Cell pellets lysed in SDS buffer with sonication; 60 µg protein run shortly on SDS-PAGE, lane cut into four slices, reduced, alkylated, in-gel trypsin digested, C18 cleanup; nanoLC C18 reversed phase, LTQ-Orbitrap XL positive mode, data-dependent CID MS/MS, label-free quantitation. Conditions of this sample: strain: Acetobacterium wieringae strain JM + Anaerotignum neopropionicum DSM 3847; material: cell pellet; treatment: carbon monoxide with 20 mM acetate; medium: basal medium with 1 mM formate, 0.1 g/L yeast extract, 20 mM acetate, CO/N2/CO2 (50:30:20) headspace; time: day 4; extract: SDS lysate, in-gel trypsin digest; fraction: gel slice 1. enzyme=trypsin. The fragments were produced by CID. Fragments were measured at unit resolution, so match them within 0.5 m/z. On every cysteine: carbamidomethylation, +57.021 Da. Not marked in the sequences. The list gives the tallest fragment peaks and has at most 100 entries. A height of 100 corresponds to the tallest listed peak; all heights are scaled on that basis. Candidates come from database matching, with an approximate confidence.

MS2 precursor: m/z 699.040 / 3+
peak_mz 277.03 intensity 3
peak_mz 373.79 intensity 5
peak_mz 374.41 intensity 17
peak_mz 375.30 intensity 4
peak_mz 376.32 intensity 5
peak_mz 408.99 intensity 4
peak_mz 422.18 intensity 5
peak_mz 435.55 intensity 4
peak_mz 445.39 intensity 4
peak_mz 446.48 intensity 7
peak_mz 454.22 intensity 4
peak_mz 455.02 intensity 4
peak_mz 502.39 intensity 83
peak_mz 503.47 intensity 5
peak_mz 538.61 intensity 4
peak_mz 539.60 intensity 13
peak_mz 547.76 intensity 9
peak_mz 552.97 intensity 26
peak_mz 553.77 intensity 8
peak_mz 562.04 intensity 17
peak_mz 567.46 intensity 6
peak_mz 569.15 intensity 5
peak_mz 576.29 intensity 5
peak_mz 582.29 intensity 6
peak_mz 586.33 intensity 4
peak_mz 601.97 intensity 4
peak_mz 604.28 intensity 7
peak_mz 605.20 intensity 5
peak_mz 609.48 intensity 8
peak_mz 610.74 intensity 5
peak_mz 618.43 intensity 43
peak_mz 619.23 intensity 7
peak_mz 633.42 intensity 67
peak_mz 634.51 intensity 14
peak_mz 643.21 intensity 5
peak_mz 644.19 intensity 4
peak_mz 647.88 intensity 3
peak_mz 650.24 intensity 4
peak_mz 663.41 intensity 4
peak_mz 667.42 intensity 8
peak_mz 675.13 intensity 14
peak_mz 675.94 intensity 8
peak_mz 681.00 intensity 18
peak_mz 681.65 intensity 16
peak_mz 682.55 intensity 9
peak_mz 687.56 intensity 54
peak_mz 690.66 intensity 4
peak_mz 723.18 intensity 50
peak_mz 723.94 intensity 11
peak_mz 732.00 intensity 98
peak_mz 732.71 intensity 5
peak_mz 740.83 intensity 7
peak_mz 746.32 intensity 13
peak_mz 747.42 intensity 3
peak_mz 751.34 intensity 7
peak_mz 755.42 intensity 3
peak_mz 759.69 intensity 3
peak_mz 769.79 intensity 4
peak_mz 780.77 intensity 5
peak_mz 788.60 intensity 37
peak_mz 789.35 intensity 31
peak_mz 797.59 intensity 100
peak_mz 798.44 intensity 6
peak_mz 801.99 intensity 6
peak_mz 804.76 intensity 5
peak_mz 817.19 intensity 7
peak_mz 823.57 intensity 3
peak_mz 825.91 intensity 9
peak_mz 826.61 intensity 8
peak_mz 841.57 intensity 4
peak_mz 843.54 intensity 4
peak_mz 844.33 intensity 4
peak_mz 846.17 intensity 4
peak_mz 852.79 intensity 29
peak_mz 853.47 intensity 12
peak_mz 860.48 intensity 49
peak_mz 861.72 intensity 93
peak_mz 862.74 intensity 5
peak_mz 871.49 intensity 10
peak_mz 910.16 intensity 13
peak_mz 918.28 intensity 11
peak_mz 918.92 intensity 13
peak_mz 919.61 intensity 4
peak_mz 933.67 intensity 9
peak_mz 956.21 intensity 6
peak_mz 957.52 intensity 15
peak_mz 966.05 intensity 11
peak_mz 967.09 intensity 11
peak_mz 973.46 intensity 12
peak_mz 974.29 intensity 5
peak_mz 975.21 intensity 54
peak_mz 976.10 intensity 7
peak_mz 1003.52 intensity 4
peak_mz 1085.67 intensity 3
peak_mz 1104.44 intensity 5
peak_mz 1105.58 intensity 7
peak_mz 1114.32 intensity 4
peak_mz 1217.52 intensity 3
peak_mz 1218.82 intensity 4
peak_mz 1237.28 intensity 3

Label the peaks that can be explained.
y3 +NIK 374.41 | y4 +A 445.39 | y5 +G 502.39 | y6 +M 633.42 | y7 +L 746.32 | y8 +N 860.48 | y9 +L 973.46 | b5 576.29 | b10 2+ 562.04 | b13 2+ +LNL 732.00 | b14 2+ +M 797.59 | b15 2+ +G 825.91 | b16 2+ +A 861.72 | b17 2+ +N 918.92 | b18 2+ +I 975.21 | b9-H2O 957.52 | b10-H2O 2+ 552.97 | b13-H2O 2+ 723.18 | b14-H2O 2+ 788.60 | b16-H2O 2+ 852.79 | b18-H2O 2+ 966.05 | b11-H2O 2+ or y11-NH3 2+ 609.48 | y3 isotope 375.30 | y5 isotope 503.47 | y6 isotope 634.51 | y7 isotope 747.42 | y9 isotope 974.29

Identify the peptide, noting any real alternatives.
EPHIVDVANFLNLMGANIK, 0.99